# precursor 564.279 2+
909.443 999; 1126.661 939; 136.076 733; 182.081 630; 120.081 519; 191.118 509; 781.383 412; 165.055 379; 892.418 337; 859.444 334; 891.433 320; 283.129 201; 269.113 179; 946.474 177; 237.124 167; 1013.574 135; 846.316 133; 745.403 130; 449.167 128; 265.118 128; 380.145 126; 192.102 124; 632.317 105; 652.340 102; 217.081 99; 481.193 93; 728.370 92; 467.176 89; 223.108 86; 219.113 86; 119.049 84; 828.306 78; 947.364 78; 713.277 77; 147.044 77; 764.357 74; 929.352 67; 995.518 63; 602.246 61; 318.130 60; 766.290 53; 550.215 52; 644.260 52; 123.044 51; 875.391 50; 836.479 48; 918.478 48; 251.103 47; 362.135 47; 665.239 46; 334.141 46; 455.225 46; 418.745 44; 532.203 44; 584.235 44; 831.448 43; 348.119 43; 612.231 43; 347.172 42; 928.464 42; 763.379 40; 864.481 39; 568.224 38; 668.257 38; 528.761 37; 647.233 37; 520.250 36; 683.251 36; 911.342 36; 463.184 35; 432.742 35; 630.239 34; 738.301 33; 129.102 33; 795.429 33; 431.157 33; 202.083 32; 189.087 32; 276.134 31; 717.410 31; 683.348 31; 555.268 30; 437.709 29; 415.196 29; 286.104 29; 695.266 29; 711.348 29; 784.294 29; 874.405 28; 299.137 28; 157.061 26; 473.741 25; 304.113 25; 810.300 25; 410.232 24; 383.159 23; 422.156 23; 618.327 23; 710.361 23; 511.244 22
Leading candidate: AFQERLNSY
Match probability: 99%
Source protein: Nuclear pore complex protein Nup155 (NUP155, O75694); Measured neutral mass: 1126.543 Da
Fragment assignments:
182.081 y1
269.113 y2
383.159 y3
652.340 y5
781.383 y6
909.443 y7
455.225 y7(2+)
528.761 y8(2+)
219.113 b2
347.172 b3
632.317 b5
745.403 b6
859.444 b7
946.474 b8
473.741 b8(2+)
251.103 y2-H2O
763.379 y6-H2O
764.357 y6-NH3
891.433 y7-H2O
892.418 y7-NH3
520.250 y8-NH3(2+)
728.370 b6-NH3
928.464 b8-H2O
191.118 a2
717.410 a6
831.448 a7
918.478 a8
555.268 prec-H2O(2+)
202.083 int(NS)
276.134 int(FQ)
120.081 F immonium
136.076 Y immonium
Probable co-eluting peptide: YTDSYTDTY (2+), giving b2 265.118, y2 283.129, b3 380.145, b4 467.176, b5 630.239, b7 846.316, b8 947.364

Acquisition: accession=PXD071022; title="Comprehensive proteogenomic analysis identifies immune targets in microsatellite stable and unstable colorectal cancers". Sampled organism(s): Homo sapiens. Undigested sample; no protease applied. Acquisition was done on Orbitrap Ascend.